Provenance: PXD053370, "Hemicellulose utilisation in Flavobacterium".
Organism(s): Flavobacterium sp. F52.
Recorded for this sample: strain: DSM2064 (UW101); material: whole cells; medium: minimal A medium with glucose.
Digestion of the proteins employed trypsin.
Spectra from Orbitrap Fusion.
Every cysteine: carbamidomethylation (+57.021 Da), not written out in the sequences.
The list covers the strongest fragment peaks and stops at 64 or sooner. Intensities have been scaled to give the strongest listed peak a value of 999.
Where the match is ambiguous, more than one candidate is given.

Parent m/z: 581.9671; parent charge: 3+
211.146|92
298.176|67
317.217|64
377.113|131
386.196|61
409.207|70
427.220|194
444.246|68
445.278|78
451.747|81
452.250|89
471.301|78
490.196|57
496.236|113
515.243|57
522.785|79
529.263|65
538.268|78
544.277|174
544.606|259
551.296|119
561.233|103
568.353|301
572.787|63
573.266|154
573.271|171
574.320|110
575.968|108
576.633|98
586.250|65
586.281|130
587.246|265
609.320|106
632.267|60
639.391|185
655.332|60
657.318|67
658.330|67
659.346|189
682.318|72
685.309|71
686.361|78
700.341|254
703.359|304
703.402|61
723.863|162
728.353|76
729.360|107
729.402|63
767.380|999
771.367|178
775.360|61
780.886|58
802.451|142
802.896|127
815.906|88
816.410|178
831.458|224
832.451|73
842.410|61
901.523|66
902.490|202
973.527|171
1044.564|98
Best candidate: [+26.0157]-LASECLAAAKEEGAAVK, probability 0.80
Observed mass: 1742.879 Da
Labelled peaks: 211.146 [b2] | 298.176 [b3] | 317.217 [y3] | 377.113 [int(SEC)] | 409.207 [b4-H2O] | 427.220 [b4] | 445.278 [y5] | 451.747 [y9++] | 452.250 [y9++ isotope] | 490.196 [int(SECL)] | 522.785 [y11++] | 574.320 [y6] | 575.968 [p-H2O+++] | 587.246 [b5] | 659.346 [y13++] | 682.318 [b6-H2O] | 700.341 [b6] | 703.359 [y7] | 723.863 [y14++] | 767.380 [y15++] | 771.367 [b7] | 802.896 [y16++] | 831.458 [y8] | 842.410 [b8] | 902.490 [y9] | 973.527 [y10] | 1044.564 [y11]